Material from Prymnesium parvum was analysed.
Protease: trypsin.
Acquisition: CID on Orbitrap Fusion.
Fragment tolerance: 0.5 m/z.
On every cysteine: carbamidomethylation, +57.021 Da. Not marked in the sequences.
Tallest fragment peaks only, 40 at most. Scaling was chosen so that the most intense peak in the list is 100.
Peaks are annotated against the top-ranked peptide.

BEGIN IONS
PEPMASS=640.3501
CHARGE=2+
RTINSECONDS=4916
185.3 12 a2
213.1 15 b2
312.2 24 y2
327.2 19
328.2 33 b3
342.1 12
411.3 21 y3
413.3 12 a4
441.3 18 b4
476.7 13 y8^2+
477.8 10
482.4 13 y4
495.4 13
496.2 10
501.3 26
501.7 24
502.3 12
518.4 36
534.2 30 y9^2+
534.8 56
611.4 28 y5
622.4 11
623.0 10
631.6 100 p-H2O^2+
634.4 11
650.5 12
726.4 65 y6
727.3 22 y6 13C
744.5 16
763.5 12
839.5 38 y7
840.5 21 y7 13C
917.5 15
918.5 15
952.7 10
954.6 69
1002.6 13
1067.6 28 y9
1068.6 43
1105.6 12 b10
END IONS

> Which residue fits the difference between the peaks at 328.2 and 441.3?
Gap 113.1: leucine or isoleucine (L/I), residue mass 113.1.

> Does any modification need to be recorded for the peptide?
Nope.

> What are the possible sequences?
LVDLLDEAVHR
Est. probability: 99%